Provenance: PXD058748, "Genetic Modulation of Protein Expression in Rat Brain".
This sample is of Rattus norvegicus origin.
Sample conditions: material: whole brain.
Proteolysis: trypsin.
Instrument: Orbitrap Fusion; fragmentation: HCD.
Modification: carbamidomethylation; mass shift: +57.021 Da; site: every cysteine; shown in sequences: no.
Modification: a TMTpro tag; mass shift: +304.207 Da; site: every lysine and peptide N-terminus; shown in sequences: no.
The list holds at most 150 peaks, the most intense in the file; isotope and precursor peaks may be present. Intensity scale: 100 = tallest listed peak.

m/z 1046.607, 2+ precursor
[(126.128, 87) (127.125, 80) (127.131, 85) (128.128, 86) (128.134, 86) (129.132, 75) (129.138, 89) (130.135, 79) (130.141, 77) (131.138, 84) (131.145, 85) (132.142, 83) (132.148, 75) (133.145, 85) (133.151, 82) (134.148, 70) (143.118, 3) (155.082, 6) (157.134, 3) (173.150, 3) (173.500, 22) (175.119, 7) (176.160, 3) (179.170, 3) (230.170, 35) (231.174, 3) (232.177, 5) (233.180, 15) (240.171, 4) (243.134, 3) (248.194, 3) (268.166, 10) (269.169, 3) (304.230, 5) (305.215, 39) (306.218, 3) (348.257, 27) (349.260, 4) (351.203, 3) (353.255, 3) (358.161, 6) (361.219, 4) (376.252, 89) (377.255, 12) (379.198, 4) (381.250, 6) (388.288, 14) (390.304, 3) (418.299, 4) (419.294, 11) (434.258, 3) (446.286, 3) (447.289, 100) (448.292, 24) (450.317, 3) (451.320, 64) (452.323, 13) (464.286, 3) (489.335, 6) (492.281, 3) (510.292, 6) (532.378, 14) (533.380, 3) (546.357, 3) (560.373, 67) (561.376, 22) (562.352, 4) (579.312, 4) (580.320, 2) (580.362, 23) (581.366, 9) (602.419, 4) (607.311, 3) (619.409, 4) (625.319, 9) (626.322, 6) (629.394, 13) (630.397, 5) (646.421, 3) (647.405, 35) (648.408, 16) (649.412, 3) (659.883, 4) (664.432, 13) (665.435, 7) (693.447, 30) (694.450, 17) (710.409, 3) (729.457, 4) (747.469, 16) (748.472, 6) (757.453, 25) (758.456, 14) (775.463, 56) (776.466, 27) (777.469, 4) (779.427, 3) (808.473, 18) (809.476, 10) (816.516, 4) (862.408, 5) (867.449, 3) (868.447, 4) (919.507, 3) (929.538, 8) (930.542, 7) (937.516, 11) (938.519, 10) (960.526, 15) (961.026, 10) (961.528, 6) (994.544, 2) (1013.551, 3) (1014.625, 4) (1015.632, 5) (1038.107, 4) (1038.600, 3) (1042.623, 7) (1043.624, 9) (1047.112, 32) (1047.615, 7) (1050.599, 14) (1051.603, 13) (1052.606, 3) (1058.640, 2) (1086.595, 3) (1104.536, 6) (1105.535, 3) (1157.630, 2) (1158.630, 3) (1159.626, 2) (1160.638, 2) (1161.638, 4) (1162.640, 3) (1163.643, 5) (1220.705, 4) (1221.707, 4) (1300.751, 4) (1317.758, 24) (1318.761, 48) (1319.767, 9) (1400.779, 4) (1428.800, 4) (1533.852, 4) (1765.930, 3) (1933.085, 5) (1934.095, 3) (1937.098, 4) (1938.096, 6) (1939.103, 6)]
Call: AAISQPGILEDLEK - very high, 99%
PTMs: only the fixed ones
Formula: C81[13C]14H160N18[15N]4O29
Intensity explained: 84%
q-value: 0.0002
Protein: Lysophosphatidic acid phosphatase type 6 (Acp6, F6Q1U6)
Precursor neutral mass: 2091.199 Da
Ions assigned: reporter at 126.128, reporter at 127.125, reporter at 127.131, reporter at 128.128, reporter at 128.134, reporter at 129.132, reporter at 129.138, reporter at 130.135, reporter at 130.141, reporter at 131.138, reporter at 131.145, reporter at 132.142, reporter at 132.148, reporter at 133.145, reporter at 133.151, reporter at 134.148, int. PG at 155.082, int. LE at 243.134, int. PGI at 268.166, int. PGI 13C at 269.169, tag ion at 305.215, tag ion 13C at 306.218, a_1 at 348.257, a_1 13C at 349.260, int. LED at 358.161, b_1 at 376.252, b_1 13C at 377.255, int. PGIL at 381.250, a_2 at 419.294, b_2 at 447.289, b_2 13C at 448.292, y_1 at 451.320, y_1 13C at 452.323, int. PGILE at 510.292, a_3 at 532.378, a_3 13C at 533.380, b_3 at 560.373, b_3 13C at 561.376, y_2-H2O at 562.352, y_2 at 580.362, y_2 13C at 581.366, a_4 at 619.409, int. PGILED at 625.319, int. PGILED 13C at 626.322, b_4-H2O at 629.394, b_4-H2O 13C at 630.397, b_4 at 647.405, b_4 13C at 648.408, b_4 13C2 at 649.412, y_3 at 693.447, y_3 13C at 694.450, a_5 at 747.469, a_5 13C at 748.472, b_5-H2O at 757.453, b_5-H2O 13C at 758.456, b_5 at 775.463, b_5 13C at 776.466, b_5 13C2 at 777.469, y_4 at 808.473, y_4 13C at 809.476, y_5-H2O at 919.507, b_7 at 929.538, b_7 13C at 930.542, y_5 at 937.516, y_5 13C at 938.519, a_8 at 1014.625, a_8 13C at 1015.632, p-NH3(2+) at 1038.107, p-NH3(2+) 13C at 1038.600, b_8 at 1042.623, b_8 13C at 1043.624, y_6 at 1050.599, y_6 13C at 1051.603, y_6 13C2 at 1052.606, y_8 at 1220.705, y_8 13C at 1221.707, y_9 at 1317.758, y_10-NH3 at 1428.800